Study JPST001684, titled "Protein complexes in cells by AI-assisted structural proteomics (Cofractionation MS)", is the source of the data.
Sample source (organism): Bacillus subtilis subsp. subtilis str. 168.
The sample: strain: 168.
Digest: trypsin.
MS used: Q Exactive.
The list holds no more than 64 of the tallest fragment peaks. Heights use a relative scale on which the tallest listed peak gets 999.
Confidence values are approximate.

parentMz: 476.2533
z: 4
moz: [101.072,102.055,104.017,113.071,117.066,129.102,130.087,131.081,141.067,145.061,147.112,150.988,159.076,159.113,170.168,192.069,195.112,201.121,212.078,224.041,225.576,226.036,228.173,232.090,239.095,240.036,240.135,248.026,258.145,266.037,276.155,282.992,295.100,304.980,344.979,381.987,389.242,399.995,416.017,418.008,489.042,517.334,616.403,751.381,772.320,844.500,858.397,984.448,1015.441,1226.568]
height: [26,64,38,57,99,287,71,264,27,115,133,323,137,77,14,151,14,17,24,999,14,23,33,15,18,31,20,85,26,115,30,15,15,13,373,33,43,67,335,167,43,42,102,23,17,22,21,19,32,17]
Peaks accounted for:
147.112 y1 +K
276.155 y2 +E
389.242 y3 +I
517.334 y4 +K
616.403 y5 +V
159.076 b2 +AS
129.102 y1-H2O
130.087 y1-NH3
258.145 y2-H2O
141.067 b2-H2O
131.081 a2
101.072 immonium Q
102.055 immonium E
Candidate peptides:
- ASGSVNREQEDIVKIEK - strong
PTMs: none; Precursor error: -0.7 ppm; Bond coverage: 6 of 16; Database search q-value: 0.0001; Protein match: PTS system glucose-specific EIICBA component (ptsG, P20166); Protein positions: 683-699; Organism: Bacillus subtilis; Measured neutral mass: 1900.984 Da; Residues whose order the peaks leave open: A1-S2, G3-I12